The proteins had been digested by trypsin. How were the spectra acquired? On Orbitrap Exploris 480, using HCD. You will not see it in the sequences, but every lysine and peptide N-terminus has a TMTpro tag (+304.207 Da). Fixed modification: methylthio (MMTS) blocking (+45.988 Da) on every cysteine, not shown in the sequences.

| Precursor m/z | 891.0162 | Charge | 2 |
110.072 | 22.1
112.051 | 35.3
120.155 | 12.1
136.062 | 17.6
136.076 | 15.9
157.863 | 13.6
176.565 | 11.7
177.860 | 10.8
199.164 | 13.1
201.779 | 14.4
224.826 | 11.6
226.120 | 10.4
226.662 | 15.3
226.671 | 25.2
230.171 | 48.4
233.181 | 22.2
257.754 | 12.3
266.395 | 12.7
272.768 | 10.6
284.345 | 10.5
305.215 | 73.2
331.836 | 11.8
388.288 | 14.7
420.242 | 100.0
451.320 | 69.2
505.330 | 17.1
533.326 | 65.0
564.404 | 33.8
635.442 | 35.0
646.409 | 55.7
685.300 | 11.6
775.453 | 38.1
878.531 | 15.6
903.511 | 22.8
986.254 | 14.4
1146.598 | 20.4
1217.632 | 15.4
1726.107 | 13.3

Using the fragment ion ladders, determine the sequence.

The 2+ precursor at m/z 891.0162 corresponds to a neutral mass of 1780.018 Da.

y series, reading in from the C-terminus, initial value water plus a proton (19.018):
y1 451.320: +432.302 = K(+304.21)
y2 564.404: +113.084 = L/I
y3 635.442: +71.038 = A
y5 878.531: +243.089 = tentatively D + Q, or E + N, or G + W, order unknown
Between the last y ion and the whole peptide (MH+): 902.49 = residues not identified by this step

Start at 1.007 (a proton) and follow the b series from the N-terminus:
b1 420.242: +419.235 = D with the terminal +304.21
b2 533.326: +113.084 = L/I
b3 646.409: +113.083 = L/I
b4 775.453: +129.044 = E
b5 903.511: +128.058 = Q
b7 1146.598: +243.087 = tentatively D + Q, or E + N, or G + W, order unknown
b8 1217.632: +71.034 = A
Between the last b ion and the whole peptide (MH+ - H2O): 545.38 = tentatively K(+304.21) + L/I, order unknown

From these steps alone: DLLEQ{243.087}ALK. Read L as L or I.

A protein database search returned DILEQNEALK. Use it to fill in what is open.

Gap 243.087 -> NE (243.086)
The whole peptide comes to 1780.023 Da, against 1780.018 measured.

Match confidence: almost certain, 99%
Fragment assignments: y1 +K 451.320, y2 +L 564.404, y3 +A 635.442, y5 +NE 878.531, b1 +D 420.242, b2 +I 533.326, b3 +L 646.409, b4 +E 775.453, b5 +Q 903.511, b7 +NE 1146.598, b8 +A 1217.632, a2 505.330, whole tag 305.215